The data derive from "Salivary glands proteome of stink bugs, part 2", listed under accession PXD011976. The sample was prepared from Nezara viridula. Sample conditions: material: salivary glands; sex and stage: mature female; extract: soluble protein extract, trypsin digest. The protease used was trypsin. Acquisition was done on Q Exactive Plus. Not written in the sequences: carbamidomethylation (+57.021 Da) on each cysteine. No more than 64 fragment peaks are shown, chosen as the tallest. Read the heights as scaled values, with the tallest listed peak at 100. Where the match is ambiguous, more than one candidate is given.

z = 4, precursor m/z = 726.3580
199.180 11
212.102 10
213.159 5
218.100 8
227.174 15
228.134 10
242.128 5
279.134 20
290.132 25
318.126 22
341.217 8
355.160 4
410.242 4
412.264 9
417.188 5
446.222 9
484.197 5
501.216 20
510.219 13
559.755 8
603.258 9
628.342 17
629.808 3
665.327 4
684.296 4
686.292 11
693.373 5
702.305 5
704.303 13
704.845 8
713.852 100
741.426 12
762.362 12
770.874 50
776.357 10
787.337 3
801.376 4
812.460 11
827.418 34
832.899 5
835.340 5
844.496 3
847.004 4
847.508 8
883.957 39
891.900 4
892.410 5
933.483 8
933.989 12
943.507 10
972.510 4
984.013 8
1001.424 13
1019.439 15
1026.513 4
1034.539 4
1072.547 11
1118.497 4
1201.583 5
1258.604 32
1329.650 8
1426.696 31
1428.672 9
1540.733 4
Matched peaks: {"412.26": "y3 +HKK", "628.34": "y5 +SE", "741.43": "y6 +I", "812.46": "y7 +A", "943.51": "y8 +M", "1072.55": "y9 +E", "1201.58": "y10 +E", "1258.60": "y11 +G", "629.81": "y11²⁺", "1329.65": "y12 +A", "665.33": "y12²⁺", "1426.70": "y13 +P", "713.85": "y13²⁺", "1540.73": "y14 +N", "770.87": "y14²⁺", "827.42": "y15²⁺ +L", "883.96": "y16²⁺ +L", "933.48": "y17²⁺ +V", "984.01": "y18²⁺ +T", "1034.54": "y19²⁺ +T", "318.13": "b2 +WM", "417.19": "b3 +V", "603.26": "b5 +AD", "704.30": "b6 +T", "835.34": "b7 +M", "704.85": "y13-H2O²⁺", "762.36": "y14-NH3²⁺", "686.29": "b6-H2O", "1019.44": "b9-H2O", "1118.50": "b10-H2O", "290.13": "a2", "199.18": "internal LL-CO", "212.10": "internal NP", "213.16": "internal VL", "227.17": "internal LL", "228.13": "internal LN", "341.22": "internal LLN", "355.16": "internal PAGE", "933.99": "y17²⁺ isotope"}
Ranked matches: {"WMVADTMTTVLLNPAGEEMAISEHKK": "firm, 99%"}
Mods: none; Monoisotopic mass: 2901.4075 Da; Intensity explained: 77%; Cleavages seen: 20 of 25; Source protein: Lamin Dm0 (NEZAVI_LOCUS4859, A0A9P0ECP2); Residues: 532-557; Measured neutral mass: 2901.403 Da; Order taken from the database: W1-M2, A4-D5, S22-E23, H24-K26